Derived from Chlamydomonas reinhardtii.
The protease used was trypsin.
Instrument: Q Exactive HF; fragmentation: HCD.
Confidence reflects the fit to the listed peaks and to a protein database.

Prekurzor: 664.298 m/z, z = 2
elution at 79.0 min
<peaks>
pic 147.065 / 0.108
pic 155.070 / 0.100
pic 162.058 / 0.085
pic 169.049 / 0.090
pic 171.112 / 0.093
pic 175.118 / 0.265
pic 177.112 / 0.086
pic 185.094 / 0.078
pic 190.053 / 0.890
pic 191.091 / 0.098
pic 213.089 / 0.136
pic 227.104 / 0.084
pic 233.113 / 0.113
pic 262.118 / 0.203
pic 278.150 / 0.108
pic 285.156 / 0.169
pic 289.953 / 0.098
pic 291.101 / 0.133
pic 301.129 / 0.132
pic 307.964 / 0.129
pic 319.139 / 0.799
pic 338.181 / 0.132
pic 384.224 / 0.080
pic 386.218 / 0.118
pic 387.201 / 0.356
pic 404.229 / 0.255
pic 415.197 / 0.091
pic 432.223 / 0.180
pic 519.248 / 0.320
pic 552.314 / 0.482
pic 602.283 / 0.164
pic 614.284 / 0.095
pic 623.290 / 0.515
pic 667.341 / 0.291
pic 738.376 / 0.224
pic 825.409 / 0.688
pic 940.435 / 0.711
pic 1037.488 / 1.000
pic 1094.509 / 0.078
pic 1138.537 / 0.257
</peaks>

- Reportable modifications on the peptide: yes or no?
  Yes, record acetylation on the N-terminus and oxidation on M1.

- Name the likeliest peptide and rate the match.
  [Acetyl]-M[Oxidation]TPDSADTLYR (99%)

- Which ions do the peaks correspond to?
  1037.488: y9
190.053: b1
940.435: y8
825.409: y7
552.314: y4
519.248: y9(2+)
667.341: y5
175.118: y1
1138.537: y10
738.376: y6
291.101: b2
338.181: y2
162.058: a1
227.104: b2-64

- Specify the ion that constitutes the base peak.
  m/z 1037.488 is assigned as y9, that is, the last 9 residues (PDSADTLYR), charge 1+.